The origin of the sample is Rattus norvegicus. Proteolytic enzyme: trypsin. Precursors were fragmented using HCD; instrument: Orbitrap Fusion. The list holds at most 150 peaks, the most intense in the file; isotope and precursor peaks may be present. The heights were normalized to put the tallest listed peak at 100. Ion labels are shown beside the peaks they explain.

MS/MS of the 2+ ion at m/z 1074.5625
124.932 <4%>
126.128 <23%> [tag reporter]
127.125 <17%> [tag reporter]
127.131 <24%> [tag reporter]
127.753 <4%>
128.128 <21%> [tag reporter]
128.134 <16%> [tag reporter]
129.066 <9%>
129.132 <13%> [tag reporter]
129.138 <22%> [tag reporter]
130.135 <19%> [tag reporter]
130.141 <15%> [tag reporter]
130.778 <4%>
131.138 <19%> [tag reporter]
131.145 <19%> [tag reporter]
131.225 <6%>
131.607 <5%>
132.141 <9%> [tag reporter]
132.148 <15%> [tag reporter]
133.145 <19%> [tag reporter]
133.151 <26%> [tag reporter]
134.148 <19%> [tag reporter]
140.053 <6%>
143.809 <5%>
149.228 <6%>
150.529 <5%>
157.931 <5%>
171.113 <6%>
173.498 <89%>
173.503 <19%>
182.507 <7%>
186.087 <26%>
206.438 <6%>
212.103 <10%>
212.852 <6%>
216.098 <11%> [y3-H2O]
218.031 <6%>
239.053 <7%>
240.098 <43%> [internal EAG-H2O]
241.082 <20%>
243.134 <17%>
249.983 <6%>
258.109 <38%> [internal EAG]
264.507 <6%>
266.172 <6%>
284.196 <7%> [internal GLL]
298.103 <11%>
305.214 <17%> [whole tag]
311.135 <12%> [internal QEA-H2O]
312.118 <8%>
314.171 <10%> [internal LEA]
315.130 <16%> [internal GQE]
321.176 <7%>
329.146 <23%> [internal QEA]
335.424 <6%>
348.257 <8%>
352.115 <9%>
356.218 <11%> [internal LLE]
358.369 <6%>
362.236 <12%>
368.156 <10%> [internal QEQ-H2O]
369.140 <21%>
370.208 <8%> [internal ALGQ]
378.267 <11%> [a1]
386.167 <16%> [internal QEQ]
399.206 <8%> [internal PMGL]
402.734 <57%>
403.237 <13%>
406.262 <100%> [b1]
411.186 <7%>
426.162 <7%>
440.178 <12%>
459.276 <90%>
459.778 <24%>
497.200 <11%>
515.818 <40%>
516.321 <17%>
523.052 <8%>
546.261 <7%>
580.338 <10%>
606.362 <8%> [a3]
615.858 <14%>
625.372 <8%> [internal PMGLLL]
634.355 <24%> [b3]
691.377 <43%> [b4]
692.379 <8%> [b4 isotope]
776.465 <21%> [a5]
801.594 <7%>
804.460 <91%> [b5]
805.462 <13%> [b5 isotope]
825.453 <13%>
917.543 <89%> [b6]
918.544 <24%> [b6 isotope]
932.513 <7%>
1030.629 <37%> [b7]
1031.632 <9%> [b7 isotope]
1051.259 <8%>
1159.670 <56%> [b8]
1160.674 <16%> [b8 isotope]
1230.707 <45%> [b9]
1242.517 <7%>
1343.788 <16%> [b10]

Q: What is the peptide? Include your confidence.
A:
- [TMTpro]-TPMGLLLEALGQEQEAGS 99%

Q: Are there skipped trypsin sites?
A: No.